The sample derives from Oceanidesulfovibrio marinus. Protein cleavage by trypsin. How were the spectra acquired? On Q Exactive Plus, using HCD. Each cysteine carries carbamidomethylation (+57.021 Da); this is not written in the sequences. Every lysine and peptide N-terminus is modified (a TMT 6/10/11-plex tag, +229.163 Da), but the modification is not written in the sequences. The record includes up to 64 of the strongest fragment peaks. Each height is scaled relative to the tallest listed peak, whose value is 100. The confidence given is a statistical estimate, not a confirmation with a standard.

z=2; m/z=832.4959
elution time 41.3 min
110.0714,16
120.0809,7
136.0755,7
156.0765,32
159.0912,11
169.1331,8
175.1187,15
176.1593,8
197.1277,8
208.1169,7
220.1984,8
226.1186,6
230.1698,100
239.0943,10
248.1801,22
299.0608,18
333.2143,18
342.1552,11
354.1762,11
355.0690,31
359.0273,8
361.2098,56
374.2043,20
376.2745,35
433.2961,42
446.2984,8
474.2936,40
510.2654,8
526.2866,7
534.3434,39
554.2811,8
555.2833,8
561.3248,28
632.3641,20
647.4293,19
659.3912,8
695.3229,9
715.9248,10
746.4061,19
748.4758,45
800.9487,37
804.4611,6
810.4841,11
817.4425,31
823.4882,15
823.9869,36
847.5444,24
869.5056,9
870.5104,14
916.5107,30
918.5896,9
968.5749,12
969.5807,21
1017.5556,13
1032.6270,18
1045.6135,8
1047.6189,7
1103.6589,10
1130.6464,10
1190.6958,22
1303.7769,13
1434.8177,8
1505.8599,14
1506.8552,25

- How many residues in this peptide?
  It has 12 residues.

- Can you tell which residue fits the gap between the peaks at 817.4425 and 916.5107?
  Here the gap is 99.0682, a match for valine (V) with its residue mass of 99.0684.

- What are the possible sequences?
  MLSANAVTLTGK
Match probability: 99%

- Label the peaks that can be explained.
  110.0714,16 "n/a"
120.0809,7 "n/a"
136.0755,7 "n/a"
156.0765,32 "n/a"
159.0912,11 "n/a"
169.1331,8 "n/a"
175.1187,15 "n/a"
176.1593,8 "n/a"
197.1277,8 "n/a"
208.1169,7 "n/a"
220.1984,8 "n/a"
226.1186,6 "n/a"
230.1698,100 "whole tag"
239.0943,10 "n/a"
248.1801,22 "n/a"
299.0608,18 "n/a"
333.2143,18 "a1"
342.1552,11 "n/a"
354.1762,11 "n/a"
355.0690,31 "n/a"
359.0273,8 "n/a"
361.2098,56 "b1"
374.2043,20 "n/a"
376.2745,35 "y1"
433.2961,42 "y2"
446.2984,8 "a2"
474.2936,40 "b2"
510.2654,8 "n/a"
526.2866,7 "n/a"
534.3434,39 "y3"
554.2811,8 "n/a"
555.2833,8 "n/a"
561.3248,28 "b3"
632.3641,20 "b4"
647.4293,19 "y4"
659.3912,8 "n/a"
695.3229,9 "n/a"
715.9248,10 "n/a"
746.4061,19 "b5"
748.4758,45 "y5"
800.9487,37 "n/a"
804.4611,6 "n/a"
810.4841,11 "n/a"
817.4425,31 "b6"
823.4882,15 "precursor-H2O++"
823.9869,36 "precursor-NH3++"
847.5444,24 "y6"
869.5056,9 "n/a"
870.5104,14 "n/a"
916.5107,30 "b7"
918.5896,9 "y7"
968.5749,12 "n/a"
969.5807,21 "n/a"
1017.5556,13 "b8"
1032.6270,18 "y8"
1045.6135,8 "n/a"
1047.6189,7 "n/a"
1103.6589,10 "y9"
1130.6464,10 "b9"
1190.6958,22 "y10"
1303.7769,13 "y11"
1434.8177,8 "n/a"
1505.8599,14 "n/a"
1506.8552,25 "n/a"

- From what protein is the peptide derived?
  Lactate utilization protein (E8L03_04905, A0ABX6NFD5), residues 105 to 116 (other genes whose proteins hold it: 1).

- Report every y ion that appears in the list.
  y1, y2, y3, y4, y5, y6, y7, y8, y9, y10 and y11.

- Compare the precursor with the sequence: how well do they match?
  Calculated m/z: 832.4945; error: +1.7 ppm.